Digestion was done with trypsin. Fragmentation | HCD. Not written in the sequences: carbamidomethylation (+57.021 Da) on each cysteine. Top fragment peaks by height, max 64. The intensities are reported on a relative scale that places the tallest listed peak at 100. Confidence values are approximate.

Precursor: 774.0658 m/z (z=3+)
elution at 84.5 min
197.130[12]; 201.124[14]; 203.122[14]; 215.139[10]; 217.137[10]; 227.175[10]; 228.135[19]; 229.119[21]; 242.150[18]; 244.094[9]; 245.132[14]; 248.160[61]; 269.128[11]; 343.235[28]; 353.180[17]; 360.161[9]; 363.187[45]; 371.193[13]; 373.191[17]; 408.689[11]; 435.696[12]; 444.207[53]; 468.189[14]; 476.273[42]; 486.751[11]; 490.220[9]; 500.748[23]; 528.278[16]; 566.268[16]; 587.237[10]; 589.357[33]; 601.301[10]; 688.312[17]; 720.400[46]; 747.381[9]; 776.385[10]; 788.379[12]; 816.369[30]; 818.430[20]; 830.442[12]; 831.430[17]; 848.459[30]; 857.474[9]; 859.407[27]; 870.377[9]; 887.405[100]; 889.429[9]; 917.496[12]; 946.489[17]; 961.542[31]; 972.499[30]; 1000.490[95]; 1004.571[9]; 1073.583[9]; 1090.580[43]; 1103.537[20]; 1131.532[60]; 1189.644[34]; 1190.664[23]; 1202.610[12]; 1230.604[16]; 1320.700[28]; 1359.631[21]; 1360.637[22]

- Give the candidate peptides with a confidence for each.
  LREECQALMVELQMLLDTK
Reliability: confident

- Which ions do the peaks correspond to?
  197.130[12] none; 201.124[14] VE-CO internal; 203.122[14] none; 215.139[10] none; 217.137[10] LM-CO internal; 227.175[10] LL internal; 228.135[19] none; 229.119[21] VE internal; 242.150[18] LQ internal; 244.094[9] none; 245.132[14] LM internal; 248.160[61] y2; 269.128[11] none; 343.235[28] none; 353.180[17] ELQ-H2O internal; 360.161[9] MVE internal; 363.187[45] y3; 371.193[13] ELQ internal; 373.191[17] LQM internal; 408.689[11] b6++; 435.696[12] b7-NH3++; 444.207[53] b7++; 468.189[14] none; 476.273[42] y4; 486.751[11] none; 490.220[9] none; 500.748[23] b8++; 528.278[16] b4; 566.268[16] b9++; 587.237[10] none; 589.357[33] y5; 601.301[10] none; 688.312[17] b5; 720.400[46] y6; 747.381[9] none; 776.385[10] none; 788.379[12] a6; 816.369[30] b6; 818.430[20] none; 830.442[12] y7-H2O; 831.430[17] y7-NH3; 848.459[30] y7; 857.474[9] none; 859.407[27] a7; 870.377[9] b7-NH3; 887.405[100] b7; 889.429[9] none; 917.496[12] none; 946.489[17] none; 961.542[31] y8; 972.499[30] a8; 1000.490[95] b8; 1004.571[9] none; 1073.583[9] none; 1090.580[43] y9; 1103.537[20] a9; 1131.532[60] b9; 1189.644[34] y10; 1190.664[23] none; 1202.610[12] a10; 1230.604[16] b10; 1320.700[28] y11; 1359.631[21] b11; 1360.637[22] b11 isotope

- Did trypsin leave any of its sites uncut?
  Total missed: 1 (after R2).

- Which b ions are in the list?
  b4, b5, b6, b7, b8, b9, b10 and b11.

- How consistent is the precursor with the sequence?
  Error +5.1 ppm vs. calculated m/z 774.0618.